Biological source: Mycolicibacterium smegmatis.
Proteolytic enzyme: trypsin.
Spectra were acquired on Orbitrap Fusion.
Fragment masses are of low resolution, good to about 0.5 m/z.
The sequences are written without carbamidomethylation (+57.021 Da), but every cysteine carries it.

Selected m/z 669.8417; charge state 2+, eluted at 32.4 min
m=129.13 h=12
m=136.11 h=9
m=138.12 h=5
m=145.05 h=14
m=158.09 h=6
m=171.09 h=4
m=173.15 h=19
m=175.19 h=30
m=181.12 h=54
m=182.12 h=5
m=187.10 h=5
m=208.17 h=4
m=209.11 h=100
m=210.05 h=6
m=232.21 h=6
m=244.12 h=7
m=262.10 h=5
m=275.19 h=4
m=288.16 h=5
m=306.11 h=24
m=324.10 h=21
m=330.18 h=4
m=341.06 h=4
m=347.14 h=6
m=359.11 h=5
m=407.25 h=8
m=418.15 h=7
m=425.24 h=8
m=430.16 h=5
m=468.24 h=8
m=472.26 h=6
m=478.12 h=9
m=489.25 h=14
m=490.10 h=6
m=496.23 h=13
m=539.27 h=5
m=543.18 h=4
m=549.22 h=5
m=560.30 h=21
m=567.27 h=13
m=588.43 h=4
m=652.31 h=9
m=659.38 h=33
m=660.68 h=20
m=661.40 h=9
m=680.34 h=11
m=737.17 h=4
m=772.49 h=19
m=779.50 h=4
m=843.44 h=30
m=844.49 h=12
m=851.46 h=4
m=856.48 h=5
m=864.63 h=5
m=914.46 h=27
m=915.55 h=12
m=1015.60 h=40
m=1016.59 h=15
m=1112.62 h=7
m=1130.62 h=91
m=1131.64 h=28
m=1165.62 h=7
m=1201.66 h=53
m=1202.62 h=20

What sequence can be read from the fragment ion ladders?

The neutral mass calculated from the precursor m/z 669.8417 and charge 2+ is 1337.669 Da.

y ladder as read from the C-terminus, with water plus a proton (19.018) as the base:
y1 175.19: +156.17 = R
y3 347.14: +171.95 = perhaps A + T, or D + G (order unknown)
y4 418.15: +71.01 = A
y5 489.25: +71.10 = A
y6 560.30: +71.05 = A
y7 659.38: +99.08 = V
y8 772.49: +113.11 = L/I
y9 843.44: +70.95 = A
y10 914.46: +71.02 = A
y11 1015.60: +101.14 = T
y12 1130.62: +115.02 = D
y13 1201.66: +71.04 = A
Step from the last y ion to MH+: 137.02 = H

b ladder from the N-terminus, baseline proton = 1.007:
b2 209.11: +208.10 = perhaps A + H (order unknown)
b3 324.10: +114.99 = D
b4 425.24: +101.14 = T
b5 496.23: +70.99 = A
b6 567.27: +71.04 = A
b7 680.34: +113.07 = L/I
b8 779.50: +99.16 = V

Reading, N- to C-terminus: HADTAALVAAA[171.95 Da]R (unresolved stretches are given as masses). L is written for L/I.

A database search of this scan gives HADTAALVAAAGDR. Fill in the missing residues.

171.95 Da is GD, whose residues add up to 172.048.
The peptide's calculated mass is 1337.669 Da.

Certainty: 0.99
Ions assigned:
175.19  y1+ +R
347.14  y3+ +GD
418.15  y4+ +A
489.25  y5+ +A
560.30  y6+ +A
659.38  y7+ +V
772.49  y8+ +L
843.44  y9+ +A
914.46  y10+ +A
1015.60  y11+ +T
1130.62  y12+ +D
1201.66  y13+ +A
209.11  b2+ +HA
324.10  b3+ +D
425.24  b4+ +T
496.23  b5+ +A
567.27  b6+ +A
680.34  b7+ +L
779.50  b8+ +V
158.09  y1-NH3+
472.26  y5-NH3+
543.18  y6-NH3+
1112.62  y12-H2O+
306.11  b3-H2O+
407.25  b4-H2O+
478.12  b5-H2O+
549.22  b6-H2O+
181.12  a2+
468.24  a5+
539.27  a6+
652.31  a7+
660.68  precursor-H2O++
490.10  y5+ 13C
844.49  y9+ 13C
915.55  y10+ 13C
1016.59  y11+ 13C
1131.64  y12+ 13C
1202.62  y13+ 13C